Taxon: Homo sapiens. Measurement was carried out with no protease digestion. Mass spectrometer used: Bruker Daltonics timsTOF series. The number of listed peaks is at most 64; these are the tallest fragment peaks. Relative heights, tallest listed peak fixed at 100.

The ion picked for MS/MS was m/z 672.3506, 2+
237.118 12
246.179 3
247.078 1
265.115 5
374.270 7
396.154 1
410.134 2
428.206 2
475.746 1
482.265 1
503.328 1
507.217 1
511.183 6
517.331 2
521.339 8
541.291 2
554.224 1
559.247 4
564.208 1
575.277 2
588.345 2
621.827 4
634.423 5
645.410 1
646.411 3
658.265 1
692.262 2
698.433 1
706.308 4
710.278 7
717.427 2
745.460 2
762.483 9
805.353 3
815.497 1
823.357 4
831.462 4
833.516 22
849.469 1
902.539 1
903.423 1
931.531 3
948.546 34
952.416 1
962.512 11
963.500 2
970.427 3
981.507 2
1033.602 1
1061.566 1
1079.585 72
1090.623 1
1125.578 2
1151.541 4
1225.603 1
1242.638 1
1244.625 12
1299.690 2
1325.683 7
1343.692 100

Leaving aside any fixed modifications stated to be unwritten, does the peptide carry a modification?
None.

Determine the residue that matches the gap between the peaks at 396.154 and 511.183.
The interval measures 115.029 and matches aspartate (D), residue mass 115.027.

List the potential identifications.
1. TYMDAQLFKKV (prob. 99%)

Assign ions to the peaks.
* 246.179 = y(2)
* 374.270 = y(3)
* 521.339 = y(4)
* 634.423 = y(5)
* 762.483 = y(6)
* 833.516 = y(7)
* 948.546 = y(8)
* 1079.585 = y(9)
* 1242.638 = y(10)
* 621.827 = y(10)^2
* 265.115 = b(2)
* 396.154 = b(3)
* 511.183 = b(4)
* 710.278 = b(6)
* 823.357 = b(7)
* 970.427 = b(8)
* 503.328 = y(4)-H2O
* 745.460 = y(6)-NH3
* 931.531 = y(8)-NH3
* 1061.566 = y(9)-H2O
* 1225.603 = y(10)-NH3
* 564.208 = b(5)-H2O
* 692.262 = b(6)-H2O
* 805.353 = b(7)-H2O
* 952.416 = b(8)-H2O
* 237.118 = a(2)
* 1343.692 = prec
* 410.134 = int(YMD)
* 428.206 = int(DAQL)

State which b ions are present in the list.
b2, b3, b4, b6, b7 and b8.